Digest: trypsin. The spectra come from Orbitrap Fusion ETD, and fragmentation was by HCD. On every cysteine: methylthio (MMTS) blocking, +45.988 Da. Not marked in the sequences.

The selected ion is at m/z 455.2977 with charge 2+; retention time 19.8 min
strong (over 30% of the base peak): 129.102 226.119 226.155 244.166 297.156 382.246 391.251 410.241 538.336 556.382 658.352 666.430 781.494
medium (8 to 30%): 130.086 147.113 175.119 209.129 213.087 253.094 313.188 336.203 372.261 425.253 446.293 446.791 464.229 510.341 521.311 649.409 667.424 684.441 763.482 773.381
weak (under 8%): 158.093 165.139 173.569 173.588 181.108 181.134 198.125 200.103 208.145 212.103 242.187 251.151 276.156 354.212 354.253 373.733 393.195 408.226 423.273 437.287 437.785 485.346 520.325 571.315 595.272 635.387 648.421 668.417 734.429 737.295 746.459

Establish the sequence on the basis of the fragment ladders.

Converting the precursor at m/z 455.2977 (2+) to neutral mass gives 908.581 Da.

y ions, from the C-terminus, starting at water plus a proton (19.018):
y1 147.113: +128.095 = K
y2 244.166: +97.053 = P
y3 372.261: +128.095 = K
y4 485.346: +113.085 = L/I
y5 556.382: +71.036 = A
y6 684.441: +128.059 = Q
y7 781.494: +97.053 = P
Beyond the last y ion, up to the whole peptide (MH+): 128.09 = K

b ions in order from the N-terminus, measured from a proton (1.007):
b2 226.155: +225.148 = possibly K + P (order not shown)
b3 354.212: +128.057 = Q
b4 425.253: +71.041 = A
b5 538.336: +113.083 = L/I
b6 666.430: +128.094 = K
b7 763.482: +97.052 = P
Subtracting water and the last b ion from MH+: 128.10 = K

The matched peptide is KPQAIKPK, calculated mass 908.581 Da. The mass differences alone cannot distinguish L from I.

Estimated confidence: 99%
Assigned peaks: {"129.102": "y1-H2O", "130.086": "y1-NH3", "147.113": "y1", "198.125": "int(PQ-CO)", "200.103": "int(QA)", "208.145": "b2-H2O", "209.129": "b2-NH3", "226.119": "int(PQ)", "226.155": "b2", "242.187": "int(IK)", "244.166": "y2", "297.156": "int(PQA)", "313.188": "int(QAI)", "336.203": "b3-H2O", "354.212": "b3", "354.253": "y3-H2O", "372.261": "y3", "373.733": "b7-NH3 2+", "382.246": "b7 2+", "391.251": "y7 2+", "408.226": "b4-NH3", "410.241": "int(PQAI)", "425.253": "b4", "446.293": "parent-H2O 2+", "446.791": "parent-H2O 2+ 13C", "485.346": "y4", "510.341": "a5", "520.325": "b5-H2O", "521.311": "b5-NH3", "538.336": "b5", "556.382": "y5", "635.387": "int(PQAIKP)", "648.421": "b6-H2O", "649.409": "b6-NH3", "666.430": "b6", "684.441": "y6", "746.459": "b7-NH3", "763.482": "b7", "781.494": "y7"}